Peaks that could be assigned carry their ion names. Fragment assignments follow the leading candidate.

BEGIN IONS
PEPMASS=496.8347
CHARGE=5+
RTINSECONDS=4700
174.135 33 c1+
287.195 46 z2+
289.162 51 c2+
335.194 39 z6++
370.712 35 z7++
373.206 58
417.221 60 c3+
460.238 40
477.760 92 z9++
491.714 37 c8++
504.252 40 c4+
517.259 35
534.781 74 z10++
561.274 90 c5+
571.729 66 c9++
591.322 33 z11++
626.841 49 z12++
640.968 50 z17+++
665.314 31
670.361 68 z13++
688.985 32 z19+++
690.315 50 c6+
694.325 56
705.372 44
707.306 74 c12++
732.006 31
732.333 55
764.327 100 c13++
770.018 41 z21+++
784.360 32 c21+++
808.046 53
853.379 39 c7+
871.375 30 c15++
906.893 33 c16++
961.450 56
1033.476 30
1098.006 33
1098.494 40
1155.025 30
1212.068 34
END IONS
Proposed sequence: RDQSGEYEC[Carbamidomethyl]SALNDVAAPDVRK
Reliability: confident
PTMs: carbamidomethylation on C9
Molecular formula: C101H162N32O39S
Monoisotopic mass: 2479.1398 Da
Error: -1.1 ppm
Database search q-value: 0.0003
Protein match: Opioid binding protein/cell adhesion molecule-like (Opcml, G5E8G3)
Residues: 194-215
Residues whose order the peaks leave open: D14-V15, A17-V20

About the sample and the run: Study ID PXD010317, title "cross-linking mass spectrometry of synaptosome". Taxon: Mus musculus. Sample details: run type: fraction series; strain: C57BL/6; material: hippocampus; extract: synaptosome fraction; treatment: DSSO cross-linking; fraction: SCX fraction 17. Digested with trypsin. Mass spectrometer: LTQ Orbitrap Elite. Fragmentation method: ETD.